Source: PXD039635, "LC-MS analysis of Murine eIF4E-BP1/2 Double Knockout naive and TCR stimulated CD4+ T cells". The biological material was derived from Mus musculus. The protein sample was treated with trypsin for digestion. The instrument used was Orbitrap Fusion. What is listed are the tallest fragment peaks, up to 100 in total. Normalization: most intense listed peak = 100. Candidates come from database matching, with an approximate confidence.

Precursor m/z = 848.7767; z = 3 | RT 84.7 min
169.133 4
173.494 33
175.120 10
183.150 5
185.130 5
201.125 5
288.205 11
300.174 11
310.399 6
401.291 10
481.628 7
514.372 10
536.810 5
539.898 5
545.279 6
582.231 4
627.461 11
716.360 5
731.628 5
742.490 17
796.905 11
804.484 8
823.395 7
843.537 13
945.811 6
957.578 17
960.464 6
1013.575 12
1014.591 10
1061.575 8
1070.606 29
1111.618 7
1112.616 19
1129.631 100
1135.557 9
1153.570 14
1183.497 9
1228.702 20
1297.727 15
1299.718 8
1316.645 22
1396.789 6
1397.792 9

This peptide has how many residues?
A total of 24 residues.

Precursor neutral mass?
2543.308 Da, obtained as 3 × (m/z − 1.00728).

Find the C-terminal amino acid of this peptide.
Residue: arginine (R).

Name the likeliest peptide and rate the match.
AAGIIHLGATSC(+58.01)YVGDNTDLIILR
How sure: 0.99

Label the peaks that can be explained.
175.120: y1; 288.205: y2; 401.291: y3; 514.372: y4; 536.810: y9^2; 627.461: y5; 742.490: y6; 804.484: b9; 843.537: y7; 957.578: y8; 1111.618: y10-H2O; 1112.616: y10-NH3; 1129.631: y10; 1135.557: b12-H2O; 1153.570: b12; 1228.702: y11; 1316.645: b13

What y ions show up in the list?
y1, y2, y3, y4, y5, y6, y7, y8, y9, y10 and y11.

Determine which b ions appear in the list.
b9, b12 and b13.

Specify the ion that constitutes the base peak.
The peak at m/z 1129.631 belongs to y10, i.e. the last 10 residues (GDNTDLIILR), charge 1+.

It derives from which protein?
Adenylosuccinate lyase (Adsl, P54822), residues 102 to 125.